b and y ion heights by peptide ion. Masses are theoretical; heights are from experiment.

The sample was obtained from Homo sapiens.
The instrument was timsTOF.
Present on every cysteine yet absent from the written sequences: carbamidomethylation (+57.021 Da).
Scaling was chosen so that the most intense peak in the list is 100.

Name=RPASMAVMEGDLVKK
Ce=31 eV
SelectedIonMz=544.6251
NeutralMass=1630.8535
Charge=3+
275.208   20% [y2]
325.198   34% [b3]
374.276   12% [y3]
394.729   33% [y7++]
412.230   26% [b4]
460.250   35% [y8++]
487.360   24% [y4]
543.271   27% [b5]
545.302   45% [y10++]
614.308   64% [b6]
659.409   46% [y6]
713.376   100% [b7]
788.451   70% [y7]
844.417   41% [b8]
919.492   31% [y8]
973.459   17% [b9]
1018.560   15% [y9]
1145.508   9% [b11]

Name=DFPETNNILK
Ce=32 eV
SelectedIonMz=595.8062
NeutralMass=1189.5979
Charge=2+
373.281   69% [y3]
487.324   51% [y4]
489.198   72% [b4]
590.246   77% [b5]
601.367   46% [y5]
702.414   51% [y6]
831.457   46% [y7]
928.510   100% [y8]
1044.500   52% [b9]
1075.578   45% [y9]

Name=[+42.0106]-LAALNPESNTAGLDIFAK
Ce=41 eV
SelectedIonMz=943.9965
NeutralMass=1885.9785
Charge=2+
218.150   28% [y2]
298.176   40% [b3]
365.218   17% [y3]
411.260   26% [b4]
478.302   18% [y4]
525.303   100% [b5]
593.329   14% [y5]
622.356   12% [b6]
706.413   10% [y6]
751.398   11% [b7]
763.435   44% [y7]
834.472   14% [y8]
838.430   27% [b8]
935.520   12% [y9]
952.473   14% [b9]
1049.563   17% [y10]
1053.521   13% [b10]
1124.558   25% [b11]
1136.595   14% [y11]
1181.580   20% [b12]
1265.637   15% [y12]
1294.664   23% [b13]
1362.690   32% [y13]
1409.691   14% [b14]
1476.733   12% [y14]
1589.817   16% [y15]
1669.843   17% [b16]

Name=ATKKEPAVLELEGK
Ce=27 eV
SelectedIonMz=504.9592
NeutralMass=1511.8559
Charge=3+
328.192   62% [b6++]
333.177   18% [y3]
344.697   41% [y6++]
413.245   51% [b8++]
446.261   40% [y4]
469.787   34% [b9++]
478.277   34% [y9++]
534.308   46% [b10++]
558.325   24% [b5]
575.304   68% [y5]
590.850   26% [b11++]
606.845   32% [y11++]
655.372   36% [b12++]
655.377   12% [b6]
670.893   44% [y12++]
683.882   55% [b13++]
688.388   100% [y6]
721.417   30% [y13++]
726.414   19% [b7]
787.456   30% [y7]
825.483   20% [b8]
858.493   29% [y8]
938.567   23% [b9]
955.546   15% [y9]
1067.609   24% [b10]
1084.589   14% [y10]

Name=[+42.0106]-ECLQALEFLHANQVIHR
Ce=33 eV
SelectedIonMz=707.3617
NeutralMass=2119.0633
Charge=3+
326.698   32% [y5++]
332.091   31% [b2]
425.262   19% [y3]
445.175   19% [b3]
487.768   44% [y8++]
544.310   33% [y9++]
573.234   26% [b4]
617.844   24% [y10++]
642.308   33% [b10++]
644.271   14% [b5]
652.389   12% [y5]
682.365   27% [y11++]
738.907   50% [y12++]
757.355   20% [b6]
766.432   28% [y6]
774.426   40% [y13++]
837.469   39% [y7]
838.455   100% [y14++]
886.398   13% [b7]
894.997   34% [y15++]
974.528   9% [y8]
975.012   19% [y16++]
1234.680   13% [y10]

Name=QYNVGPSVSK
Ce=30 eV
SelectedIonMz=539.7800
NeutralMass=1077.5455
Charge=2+
234.145   8% [y2]
292.129   8% [b2]
333.213   12% [y3]
406.172   18% [b3]
420.245   8% [y4]
505.241   7% [b4]
517.298   18% [y5]
562.262   11% [b5]
574.320   100% [y6]
659.315   11% [b6]
673.388   17% [y7]
746.347   9% [b7]
787.431   30% [y8]
932.447   11% [b9]
950.494   12% [y9]

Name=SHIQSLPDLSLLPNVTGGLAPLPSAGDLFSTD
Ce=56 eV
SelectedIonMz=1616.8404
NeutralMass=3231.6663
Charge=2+
666.357   44% [b6]
991.521   78% [b9]
1009.447   52% [y10]
1078.553   27% [b10]
1219.584   100% [y12]
1290.621   62% [y13]
1304.721   62% [b12]
1460.727   67% [y15]
1517.748   61% [y16]
1618.796   43% [y17]

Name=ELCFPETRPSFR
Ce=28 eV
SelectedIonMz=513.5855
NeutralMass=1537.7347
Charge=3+
331.690   37% [y5++]
382.214   48% [y6++]
495.262   68% [y8++]
568.796   100% [y9++]
648.811   60% [y10++]
662.373   19% [y5]
705.353   34% [y11++]

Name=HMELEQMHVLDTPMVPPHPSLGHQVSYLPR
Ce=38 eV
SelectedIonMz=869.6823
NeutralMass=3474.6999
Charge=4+
269.107   79% [b2]
511.233   30% [b4]
518.721   80% [b8++]
528.783   63% [y9++]
568.255   100% [b9++]
624.797   53% [b10++]
677.367   57% [y12++]
682.310   29% [b11++]
732.834   69% [b12++]
745.897   82% [y13++]
768.334   20% [b6]
842.950   39% [y15++]
846.881   65% [b14++]
862.478   34% [y7]
896.415   64% [b15++]
899.375   39% [b7]
1006.530   55% [y18++]
1056.558   41% [y9]
1057.054   40% [y19++]
1061.997   40% [b18++]
1114.568   65% [y20++]
1171.110   60% [y21++]
1220.644   30% [y22++]
1307.622   14% [b23++]
1353.727   25% [y12]
1363.613   17% [b11]

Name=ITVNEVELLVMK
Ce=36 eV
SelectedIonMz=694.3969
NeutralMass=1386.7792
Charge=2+
215.139   12% [b2]
278.153   37% [y2]
377.222   36% [y3]
428.250   4% [b4]
490.306   6% [y4]
557.293   17% [b5]
603.390   40% [y5]
656.361   26% [b6]
732.432   62% [y6]
785.404   12% [b7]
831.501   87% [y7]
898.488   8% [b8]
960.543   50% [y8]
1011.572   7% [b9]
1074.586   100% [y9]
1173.655   28% [y10]
1241.681   3% [b11]
1274.702   23% [y11]